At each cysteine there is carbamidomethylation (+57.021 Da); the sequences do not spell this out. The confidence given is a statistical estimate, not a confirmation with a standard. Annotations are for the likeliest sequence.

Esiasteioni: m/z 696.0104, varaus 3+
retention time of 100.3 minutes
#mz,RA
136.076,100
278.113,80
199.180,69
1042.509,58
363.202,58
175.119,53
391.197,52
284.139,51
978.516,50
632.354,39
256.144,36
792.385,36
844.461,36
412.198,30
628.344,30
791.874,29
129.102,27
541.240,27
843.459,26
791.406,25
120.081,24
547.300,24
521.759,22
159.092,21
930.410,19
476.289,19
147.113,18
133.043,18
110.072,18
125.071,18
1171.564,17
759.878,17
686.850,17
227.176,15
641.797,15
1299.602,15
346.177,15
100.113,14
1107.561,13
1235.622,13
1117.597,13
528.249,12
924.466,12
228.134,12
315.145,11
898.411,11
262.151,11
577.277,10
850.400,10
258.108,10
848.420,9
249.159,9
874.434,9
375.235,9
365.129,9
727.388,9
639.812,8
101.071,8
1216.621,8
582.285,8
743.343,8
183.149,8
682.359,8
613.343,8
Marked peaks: 175.119 y1; 262.151 y2; 375.235 y3; 613.343 y5; 727.388 y6; 1042.509 y9; 521.759 y9^2; 1171.564 y10; 1299.602 y11; 743.343 y12^2; 791.874 y13^2; 848.420 y14^2; 278.113 b3; 391.197 b4; 978.516 y9-CH4SO; 1107.561 y10-CH4SO; 577.277 y10-H2O^2; 641.797 y11-NH3^2; 759.878 y13-CH4SO^2; 363.202 a4; 412.198 internal PWQ; 541.240 internal PWQE; 101.071 immonium Q; 110.072 immonium H; 136.076 immonium Y; 159.092 immonium W
Top hit: GGYILPWQEPAM(ox)NTHLSR - 99%
Elemental formula: C93H140N26O27S
Error: -0.4 ppm
Matched intensity: 50%
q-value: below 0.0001
Species: Mus musculus
Neutral mass: 2085.009 Da
Order not shown by the fragments: G1-Y3, P10-M12, T14-H15

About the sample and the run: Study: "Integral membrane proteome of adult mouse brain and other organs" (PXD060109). Source species: Mus musculus. The digestion used trypsin.